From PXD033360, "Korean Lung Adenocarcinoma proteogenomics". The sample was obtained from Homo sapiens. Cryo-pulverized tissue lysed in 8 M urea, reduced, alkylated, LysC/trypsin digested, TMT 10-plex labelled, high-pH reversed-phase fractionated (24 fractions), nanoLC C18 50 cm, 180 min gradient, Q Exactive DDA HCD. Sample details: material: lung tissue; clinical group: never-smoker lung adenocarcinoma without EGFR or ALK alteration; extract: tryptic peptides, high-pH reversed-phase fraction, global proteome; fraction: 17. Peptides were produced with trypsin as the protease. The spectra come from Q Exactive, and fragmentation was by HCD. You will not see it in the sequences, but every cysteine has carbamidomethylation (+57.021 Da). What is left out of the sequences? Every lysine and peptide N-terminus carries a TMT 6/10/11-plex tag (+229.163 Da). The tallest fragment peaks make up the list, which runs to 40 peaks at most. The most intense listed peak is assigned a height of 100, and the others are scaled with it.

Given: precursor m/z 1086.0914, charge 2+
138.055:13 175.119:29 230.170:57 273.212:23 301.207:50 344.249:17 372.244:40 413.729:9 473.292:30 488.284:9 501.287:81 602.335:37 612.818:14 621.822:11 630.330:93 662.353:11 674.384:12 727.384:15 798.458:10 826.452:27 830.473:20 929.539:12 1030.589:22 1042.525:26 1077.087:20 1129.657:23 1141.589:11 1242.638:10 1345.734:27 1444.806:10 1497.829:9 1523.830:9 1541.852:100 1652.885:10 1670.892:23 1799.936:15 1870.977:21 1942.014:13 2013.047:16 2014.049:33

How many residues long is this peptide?
Residue count: 19.

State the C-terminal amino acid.
R (arginine).

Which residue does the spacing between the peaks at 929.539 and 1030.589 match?
They sit 101.050 apart, and that matches threonine (T) (residue mass 101.048).

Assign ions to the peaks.
175.119 y1, 230.170 cleaved tag, 273.212 a1, 301.207 b1, 344.249 a2, 372.244 b2, 473.292 a3, 488.284 y4, 501.287 b3, 602.335 a4, 630.330 b4, 674.384 y6, 727.384 b5, 798.458 a6, 826.452 b6, 830.473 y8, 929.539 y9, 1030.589 y10, 1042.525 b8, 1077.087 precursor-H2O 2+, 1129.657 y11, 1141.589 b9, 1242.638 b10, 1345.734 y13, 1444.806 y14, 1523.830 y15-H2O, 1541.852 y15, 1652.885 y16-H2O, 1670.892 y16, 1799.936 y17, 1870.977 y18

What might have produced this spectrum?
AAEEPVSEVTVGVSVLAER - high